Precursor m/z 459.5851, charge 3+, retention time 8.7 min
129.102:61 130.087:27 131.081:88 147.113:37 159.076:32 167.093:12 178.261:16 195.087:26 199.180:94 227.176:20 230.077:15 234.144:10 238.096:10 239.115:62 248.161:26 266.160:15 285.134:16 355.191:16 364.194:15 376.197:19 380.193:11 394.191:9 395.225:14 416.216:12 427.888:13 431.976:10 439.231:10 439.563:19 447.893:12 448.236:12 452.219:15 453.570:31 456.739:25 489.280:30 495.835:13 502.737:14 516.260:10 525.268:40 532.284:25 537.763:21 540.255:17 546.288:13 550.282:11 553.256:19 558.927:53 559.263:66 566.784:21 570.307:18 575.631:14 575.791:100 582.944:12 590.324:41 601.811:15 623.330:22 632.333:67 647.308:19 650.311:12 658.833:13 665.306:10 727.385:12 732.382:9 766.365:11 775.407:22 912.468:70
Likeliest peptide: LLTHHKDHFTK (99%)
Modified residues: none
Mass error: -1.9 ppm
Share of listed intensity explained: 43%
Protein match: T-complex protein 1 subunit beta (Cct2, P80314)
Position in protein: 171-181
Protein's organism: Mus musculus
Residues the ladder does not order: none
Interpreted peaks:
- y1-H2O+, 129.102
- y1-NH3+, 130.087
- y1+, 147.113
- a2+, 199.180
- b2+, 227.176
- y2+, 248.161
- y3+, 395.225
- y7++, 456.739
- y8-H2O++, 516.260
- y8++, 525.268
- y4+, 532.284
- y9-H2O++, 566.784
- y9++, 575.791
- y10-H2O++, 623.330
- y10++, 632.333
- y5+, 647.308
- y6+, 775.407
- y7+, 912.468

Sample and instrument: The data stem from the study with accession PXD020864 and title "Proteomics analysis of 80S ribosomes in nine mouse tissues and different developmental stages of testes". Biological source: Mus musculus. Experimental condition: material: liver; time: adult; extract: 80S ribosome (monosome) proteins. The proteins had been digested by trypsin. Fragmentation by HCD; spectra measured on Orbitrap Fusion Lumos.